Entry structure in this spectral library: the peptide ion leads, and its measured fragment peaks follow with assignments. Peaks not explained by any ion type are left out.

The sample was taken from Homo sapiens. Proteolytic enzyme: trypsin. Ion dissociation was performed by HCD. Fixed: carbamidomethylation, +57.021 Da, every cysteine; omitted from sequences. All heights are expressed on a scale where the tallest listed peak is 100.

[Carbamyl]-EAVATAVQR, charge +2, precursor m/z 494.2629
(228.1335,2%) int VQ;(244.0919,68%) b2;(286.1498,4%) y2-NH3;(303.1765,5%) y2;(314.1811,4%) y6-H2O++;(315.1655,10%) a3;(343.1599,21%) b3;(343.1974,1%) int AVAT
(363.7154,4%) y7-H2O++;(402.2457,11%) y3;(414.1971,5%) b4;(473.2826,16%) y4;(574.3281,42%) y5;(627.3553,9%) y6-H2O;(645.3661,100%) y6;(726.4216,1%) y7-H2O
(744.4330,22%) y7;(815.4708,25%) y8
Confidence: 0.99